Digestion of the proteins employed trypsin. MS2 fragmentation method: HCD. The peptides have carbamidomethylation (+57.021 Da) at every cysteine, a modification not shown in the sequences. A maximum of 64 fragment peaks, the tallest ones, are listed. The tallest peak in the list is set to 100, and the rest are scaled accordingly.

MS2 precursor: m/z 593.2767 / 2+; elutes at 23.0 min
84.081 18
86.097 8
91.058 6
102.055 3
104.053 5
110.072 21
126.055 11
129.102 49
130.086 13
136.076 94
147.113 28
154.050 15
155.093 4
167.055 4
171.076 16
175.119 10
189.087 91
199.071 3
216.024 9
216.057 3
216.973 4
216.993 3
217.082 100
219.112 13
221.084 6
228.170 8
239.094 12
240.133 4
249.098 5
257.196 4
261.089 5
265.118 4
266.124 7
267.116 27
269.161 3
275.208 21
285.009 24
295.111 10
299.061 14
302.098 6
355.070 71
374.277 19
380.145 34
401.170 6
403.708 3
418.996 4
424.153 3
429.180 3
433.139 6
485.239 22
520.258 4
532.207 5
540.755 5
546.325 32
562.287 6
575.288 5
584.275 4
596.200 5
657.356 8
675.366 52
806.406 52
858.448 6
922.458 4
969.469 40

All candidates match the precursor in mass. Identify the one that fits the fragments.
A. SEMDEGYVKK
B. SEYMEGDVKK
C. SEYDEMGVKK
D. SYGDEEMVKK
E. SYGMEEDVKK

B, which is SEYMEGDVKK. Matched b and y ion counts: 6 for A, 11 for B, 9 for C, 3 for D and 3 for E.

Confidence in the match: 99%
Assignments: 147.11 (y1); 275.21 (y2); 374.28 (y3); 546.33 (y5); 675.37 (y6); 806.41 (y7); 403.71 (y7++); 969.47 (y8); 485.24 (y8++); 217.08 (b2); 380.15 (b3); 129.10 (y1-H2O); 130.09 (y1-NH3); 257.20 (y2-H2O); 657.36 (y6-H2O); 540.76 (y9-H2O++); 199.07 (b2-H2O); 189.09 (a2); 584.28 (parent-H2O++); 228.17 (internal-VK); 261.09 (internal-ME); 267.12 (internal-YM-CO); 295.11 (internal-YM); 302.10 (internal-EGD); 401.17 (internal-EGDV); 424.15 (internal-EYM); 433.14 (internal-MEGD); 84.08 (K-NH3 immonium); 102.06 (E immonium); 104.05 (M immonium); 136.08 (Y immonium)